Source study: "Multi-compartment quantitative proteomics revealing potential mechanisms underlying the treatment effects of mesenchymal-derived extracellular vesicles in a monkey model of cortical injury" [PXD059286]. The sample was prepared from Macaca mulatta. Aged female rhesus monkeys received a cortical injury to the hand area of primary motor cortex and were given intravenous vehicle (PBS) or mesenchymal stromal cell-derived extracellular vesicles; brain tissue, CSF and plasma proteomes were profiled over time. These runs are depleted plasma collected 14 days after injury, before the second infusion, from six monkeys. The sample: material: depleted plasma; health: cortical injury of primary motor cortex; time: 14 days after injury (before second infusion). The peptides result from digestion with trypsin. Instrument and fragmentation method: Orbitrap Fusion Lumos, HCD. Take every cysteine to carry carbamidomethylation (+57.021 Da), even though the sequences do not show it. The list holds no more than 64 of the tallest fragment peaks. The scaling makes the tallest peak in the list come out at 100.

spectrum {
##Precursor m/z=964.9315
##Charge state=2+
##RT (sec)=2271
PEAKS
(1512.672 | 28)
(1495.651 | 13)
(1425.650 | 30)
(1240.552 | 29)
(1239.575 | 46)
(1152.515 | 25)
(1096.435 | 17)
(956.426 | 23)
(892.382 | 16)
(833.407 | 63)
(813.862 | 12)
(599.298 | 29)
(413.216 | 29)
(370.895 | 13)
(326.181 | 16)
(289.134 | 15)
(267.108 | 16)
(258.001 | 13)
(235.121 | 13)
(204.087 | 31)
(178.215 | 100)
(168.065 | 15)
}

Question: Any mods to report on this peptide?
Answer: None to report.

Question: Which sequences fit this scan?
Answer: KCQSWSSMTPHWHEK
How sure: confident, 99%

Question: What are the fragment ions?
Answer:
235.121 internal PH
267.108 internal HE
289.134 b2
413.216 y3
599.298 y4
833.407 y6
892.382 y14-NH3 2+
956.426 precursor-NH3 2+
1096.435 b9
1152.515 y9
1239.575 y10
1425.650 y11
1495.651 y12-NH3
1512.672 y12